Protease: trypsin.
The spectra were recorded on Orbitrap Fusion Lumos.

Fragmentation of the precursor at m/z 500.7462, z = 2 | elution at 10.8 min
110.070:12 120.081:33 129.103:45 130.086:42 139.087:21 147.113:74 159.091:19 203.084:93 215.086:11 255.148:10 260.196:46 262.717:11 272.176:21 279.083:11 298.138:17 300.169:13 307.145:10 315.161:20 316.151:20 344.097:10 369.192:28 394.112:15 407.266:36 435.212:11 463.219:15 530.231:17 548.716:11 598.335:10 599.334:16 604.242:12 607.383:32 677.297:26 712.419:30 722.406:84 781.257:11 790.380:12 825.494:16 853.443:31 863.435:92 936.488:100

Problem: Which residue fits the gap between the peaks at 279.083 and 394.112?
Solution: The observed gap, 115.029, agrees with the residue mass of aspartate (D), 115.027.

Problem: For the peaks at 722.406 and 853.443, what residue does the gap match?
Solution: Difference 131.037, in line with methionine (M) (residue mass 131.040).

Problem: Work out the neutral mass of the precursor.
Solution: Neutral mass = 2 × (m/z − 1.00728) = 999.478 Da.

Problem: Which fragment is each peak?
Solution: 147.113 -> y1+, 260.196 -> y2+, 407.266 -> y3+, 607.383 -> y5+, 722.406 -> y6+, 853.443 -> y7+, 279.083 -> b2+, 394.112 -> b3+, 129.103 -> y1-H2O+, 130.086 -> y1-NH3+, 215.086 -> b2-CH4SO+, 530.231 -> b5-CH4SO+, 677.297 -> b6-CH4SO+, 790.380 -> b7-CH4SO+, 298.138 -> internal DSL-H2O, 316.151 -> internal DSL, 463.219 -> internal DSLF, 120.081 -> immonium F

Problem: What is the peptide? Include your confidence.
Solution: M[Oxidation]MDSLFLK
Est. probability: 95%